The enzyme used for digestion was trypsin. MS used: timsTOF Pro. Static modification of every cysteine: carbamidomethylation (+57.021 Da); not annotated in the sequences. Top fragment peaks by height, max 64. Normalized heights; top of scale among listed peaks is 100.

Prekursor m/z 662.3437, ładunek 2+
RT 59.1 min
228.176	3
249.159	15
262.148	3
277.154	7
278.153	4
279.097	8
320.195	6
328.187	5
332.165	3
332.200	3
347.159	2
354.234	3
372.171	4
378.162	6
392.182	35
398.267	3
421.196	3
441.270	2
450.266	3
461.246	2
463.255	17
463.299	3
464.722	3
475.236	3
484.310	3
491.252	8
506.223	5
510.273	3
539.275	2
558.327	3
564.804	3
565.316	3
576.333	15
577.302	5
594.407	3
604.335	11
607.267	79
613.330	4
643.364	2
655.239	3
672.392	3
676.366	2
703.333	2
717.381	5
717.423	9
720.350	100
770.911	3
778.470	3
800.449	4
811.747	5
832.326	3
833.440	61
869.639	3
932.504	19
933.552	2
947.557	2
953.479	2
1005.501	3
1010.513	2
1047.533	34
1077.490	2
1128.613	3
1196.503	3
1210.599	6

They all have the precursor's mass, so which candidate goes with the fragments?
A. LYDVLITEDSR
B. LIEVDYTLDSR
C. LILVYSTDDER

Answer A: LYDVLITEDSR. Totals of matched b and y ions: 13 for A, 2 for B and 1 for C.

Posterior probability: 0.99
Labelled peaks: 262.15 (y2 +SR), 506.22 (y4 +ED), 607.27 (y5 +T), 720.35 (y6 +I), 833.44 (y7 +L), 932.50 (y8 +V), 1047.53 (y9 +D), 1210.60 (y10 +Y), 277.15 (b2 +LY), 392.18 (b3 +D), 491.25 (b4 +V), 604.34 (b5 +L), 717.42 (b6 +I), 703.33 (y6-NH3), 800.45 (b7-H2O), 249.16 (a2), 463.26 (a4), 279.10 (int(YD)), 328.19 (int(DVL)), 441.27 (int(DVLI))